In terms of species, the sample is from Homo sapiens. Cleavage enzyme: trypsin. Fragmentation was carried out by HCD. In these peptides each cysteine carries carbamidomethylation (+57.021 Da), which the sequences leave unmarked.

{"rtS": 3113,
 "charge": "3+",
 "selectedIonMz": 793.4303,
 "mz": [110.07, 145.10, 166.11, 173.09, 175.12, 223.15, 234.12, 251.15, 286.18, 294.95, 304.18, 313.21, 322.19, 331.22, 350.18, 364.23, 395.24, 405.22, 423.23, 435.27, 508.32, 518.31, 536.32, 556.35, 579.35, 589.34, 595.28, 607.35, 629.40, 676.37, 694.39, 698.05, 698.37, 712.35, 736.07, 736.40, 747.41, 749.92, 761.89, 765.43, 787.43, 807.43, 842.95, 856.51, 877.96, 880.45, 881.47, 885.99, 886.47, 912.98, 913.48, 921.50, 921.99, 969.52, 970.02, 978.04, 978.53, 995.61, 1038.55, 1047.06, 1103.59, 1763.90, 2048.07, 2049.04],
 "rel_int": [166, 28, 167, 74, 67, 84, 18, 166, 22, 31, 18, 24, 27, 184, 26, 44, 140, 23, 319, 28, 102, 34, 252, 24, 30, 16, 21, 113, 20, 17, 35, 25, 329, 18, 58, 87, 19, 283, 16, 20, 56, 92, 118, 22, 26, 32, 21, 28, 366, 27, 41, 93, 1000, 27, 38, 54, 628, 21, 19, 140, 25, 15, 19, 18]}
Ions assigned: imm. H = 110.07, a2 = 145.10, y2 2+ = 166.11, b2 = 173.09, y1 = 175.12, LH-CO internal = 223.15, LH internal = 251.15, b3 = 286.18, y2-H2O = 313.21, ALH internal = 322.19, y2 = 331.22, LHL internal = 364.23, a4 = 395.24, b4-H2O = 405.22, b4 = 423.23, ALHL internal = 435.27, a5 = 508.32, b5-H2O = 518.31, b5 = 536.32, y9 2+ = 556.35, b6-H2O = 589.34, b6 = 607.35, b7-H2O = 676.37, b7 = 694.39, y19 3+ = 698.37, y20 3+ = 736.07, y20 3+ isotope = 736.40, b8-H2O = 747.41, y13 2+ = 749.92, b8 = 765.43, p-H2O 3+ = 787.43, y14 2+ = 807.43, y15 2+ = 842.95, b9 = 880.45, y16 2+ = 886.47, y17-H2O 2+ = 912.98, y17-NH3 2+ = 913.48, y17 2+ = 921.99, y18-H2O 2+ = 969.52, y18-NH3 2+ = 970.02, y18 2+ = 978.53, y8-NH3 = 995.61, y19-NH3 2+ = 1038.55, y19 2+ = 1047.06, b20 = 2048.07
Match: TALHLASAN(deam)GNSEVVQLLLDRR, very high
Formula: C101H172N32O34 | Error: -1.0 ppm | Share of listed intensity explained: 91% | Precursor neutral mass: 2377.269 Da